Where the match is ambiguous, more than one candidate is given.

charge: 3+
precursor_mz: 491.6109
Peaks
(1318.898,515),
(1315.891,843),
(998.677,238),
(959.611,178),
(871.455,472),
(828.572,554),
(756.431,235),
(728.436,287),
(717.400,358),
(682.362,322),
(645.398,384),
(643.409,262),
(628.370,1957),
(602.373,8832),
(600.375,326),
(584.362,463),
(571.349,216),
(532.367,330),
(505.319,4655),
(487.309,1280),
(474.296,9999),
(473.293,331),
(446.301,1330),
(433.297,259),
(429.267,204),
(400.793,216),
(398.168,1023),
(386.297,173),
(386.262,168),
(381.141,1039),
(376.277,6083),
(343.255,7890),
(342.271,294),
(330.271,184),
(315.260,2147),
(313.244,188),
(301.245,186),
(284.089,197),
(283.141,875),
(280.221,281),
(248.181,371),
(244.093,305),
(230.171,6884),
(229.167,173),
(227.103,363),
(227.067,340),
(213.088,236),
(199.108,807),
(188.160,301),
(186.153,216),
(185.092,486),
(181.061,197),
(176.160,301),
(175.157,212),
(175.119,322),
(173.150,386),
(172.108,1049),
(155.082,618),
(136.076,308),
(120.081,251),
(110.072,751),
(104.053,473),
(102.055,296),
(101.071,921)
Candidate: [+229.1629]-LMPGQDPEK[+229.1629] - firm, 99%
Formula: C59[13C]8H111N13[15N]2O19S; Mass error: -0.1 ppm; Matched intensity: 83%; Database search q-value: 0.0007; Source protein: Peptidyl-prolyl cis-trans isomerase FKBP10 (FKBP10, Q96AY3); Residues: 537-545; Measured neutral mass: 1471.811 Da
Fragment matches:
| m/z | ion |
|---|---|
| 376.277 | y1 +K[+229.1629] |
| 505.319 | y2 +E |
| 602.373 | y3 +P |
| 717.400 | y4 +D |
| 343.255 | b1 +[+229.1629]-L |
| 474.296 | b2 +M |
| 571.349 | b3 +P |
| 628.370 | b4 +G |
| 756.431 | b5 +Q |
| 871.455 | b6 +D |
| 487.309 | y2-H2O |
| 584.362 | y3-H2O |
| 315.260 | a1 |
| 446.301 | a2 |
| 600.375 | a4 |
| 728.436 | a5 |
| 155.082 | int. PG |
| 185.092 | int. DP-CO |
| 199.108 | int. PE-CO |
| 213.088 | int. DP |
| 227.103 | int. PE |
| 244.093 | int. QD |
| 283.141 | int. PGQ |
| 398.168 | int. PGQD |
| 101.071 | immonium Q |
| 102.055 | immonium E |
| 104.053 | immonium M |
| 230.171 | intact tag |

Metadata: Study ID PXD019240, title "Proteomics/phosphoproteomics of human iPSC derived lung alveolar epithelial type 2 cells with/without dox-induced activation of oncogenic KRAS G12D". The sample was taken from Homo sapiens. Recorded for this sample: strain: iPSC line with NKX2-1 GFP and SFTPC tdTomato reporters; material: iPSC-derived alveolar epithelial type 2 cells; genotype: doxycycline-inducible KRAS G12D in AAVS1; extract: whole proteome; tmt mix: doxycycline vs vehicle. Digestion enzyme: trypsin. MS instrument: Q Exactive HF-X. Fragment peaks have been charge-reduced to 1+ wherever their charge could be determined.